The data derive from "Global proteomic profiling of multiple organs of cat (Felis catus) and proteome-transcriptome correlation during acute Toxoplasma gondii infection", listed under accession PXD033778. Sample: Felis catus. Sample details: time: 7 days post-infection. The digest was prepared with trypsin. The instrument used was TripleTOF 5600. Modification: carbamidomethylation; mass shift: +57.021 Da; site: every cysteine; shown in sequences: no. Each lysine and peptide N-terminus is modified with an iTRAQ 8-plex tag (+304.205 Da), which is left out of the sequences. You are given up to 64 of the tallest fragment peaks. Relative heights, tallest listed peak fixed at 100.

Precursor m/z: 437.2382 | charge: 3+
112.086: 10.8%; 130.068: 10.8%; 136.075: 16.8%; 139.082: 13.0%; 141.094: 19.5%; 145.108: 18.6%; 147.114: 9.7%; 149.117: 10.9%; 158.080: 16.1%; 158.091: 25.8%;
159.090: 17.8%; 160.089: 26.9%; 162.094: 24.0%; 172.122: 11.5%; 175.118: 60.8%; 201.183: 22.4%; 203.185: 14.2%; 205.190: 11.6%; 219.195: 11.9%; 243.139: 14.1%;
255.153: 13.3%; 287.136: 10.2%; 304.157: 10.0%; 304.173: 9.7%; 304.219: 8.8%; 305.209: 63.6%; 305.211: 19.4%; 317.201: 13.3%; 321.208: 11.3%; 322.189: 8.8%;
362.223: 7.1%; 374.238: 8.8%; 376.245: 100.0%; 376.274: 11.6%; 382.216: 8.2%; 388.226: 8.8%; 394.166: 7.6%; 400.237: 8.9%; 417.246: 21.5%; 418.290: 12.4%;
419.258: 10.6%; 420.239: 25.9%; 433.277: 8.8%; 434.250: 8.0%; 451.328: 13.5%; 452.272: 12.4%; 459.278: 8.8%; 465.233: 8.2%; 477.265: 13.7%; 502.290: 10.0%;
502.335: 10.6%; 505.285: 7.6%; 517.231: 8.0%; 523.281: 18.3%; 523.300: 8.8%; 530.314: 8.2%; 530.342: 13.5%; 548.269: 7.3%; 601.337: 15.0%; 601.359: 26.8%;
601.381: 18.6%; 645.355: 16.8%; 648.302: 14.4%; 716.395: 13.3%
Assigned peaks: 175.12 y1 +R | 304.16 y2 +E | 417.25 y3 +L | 601.36 y5 +AL | 716.40 y6 +D | 376.25 b1 +A | 523.28 b2 +M[Oxidation] | 158.09 y1-NH3 | 287.14 y2-NH3 | 505.29 b2-H2O | 112.09 R-NH3 immonium | 305.21 tag ion
Best match: AM[Oxidation]ADALLER 99%
Monoisotopic mass: 1308.7014 Da; Error: -6.6 ppm; Species: Felis catus; Residues the ladder does not order: A5-L6